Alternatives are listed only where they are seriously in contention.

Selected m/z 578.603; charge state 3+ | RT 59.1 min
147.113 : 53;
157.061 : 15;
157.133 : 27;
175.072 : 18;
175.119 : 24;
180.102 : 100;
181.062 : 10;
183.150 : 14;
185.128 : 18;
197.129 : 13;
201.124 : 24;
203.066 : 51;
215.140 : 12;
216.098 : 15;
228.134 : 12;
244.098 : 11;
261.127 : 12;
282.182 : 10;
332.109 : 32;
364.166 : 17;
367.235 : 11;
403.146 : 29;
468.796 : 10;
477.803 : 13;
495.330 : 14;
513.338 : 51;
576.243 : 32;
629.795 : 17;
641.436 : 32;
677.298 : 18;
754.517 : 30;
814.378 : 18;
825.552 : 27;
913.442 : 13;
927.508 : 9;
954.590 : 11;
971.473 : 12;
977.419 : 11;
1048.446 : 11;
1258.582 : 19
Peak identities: y1+ +K = 147.113 | y3+ +C(+57.02)G = 364.166 | y5+ +PD = 576.243 | y6+ +T = 677.298 | y8+ +YH = 977.419 | y9+ +A = 1048.446 | y11+ +PL = 1258.582 | y11++ = 629.795 | b2+ +LM(+15.99) = 261.127 | b2-CH4SO+ = 197.129 | int PLA = 282.182
Candidates, best first:
  LM(+15.99)SQPLAYHTPDC(+57.02)GK, very high
Modified residues: oxidation on M2 and carbamidomethylation on C13
Formula: C74H116N20O24S2
Matched intensity: 24%
Bonds covered: 8 of 14
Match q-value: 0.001
Cleavage: one end was not made by the enzyme
Stretches of unproven order: L1-M2, S3-Q4, P5-L6, Y8-H9, P11-D12, C13-G14

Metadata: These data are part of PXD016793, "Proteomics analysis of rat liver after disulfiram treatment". Source species: Rattus norvegicus. Recorded for this sample: strain: Sprague-Dawley; material: liver; treatment: none (standard diet alone); dose: 0 mg/kg body weight; medium: standard diet; time: 12 weeks. Cleaved with trypsin. The measurements used Q Exactive as the mass spectrometer and HCD for fragmentation.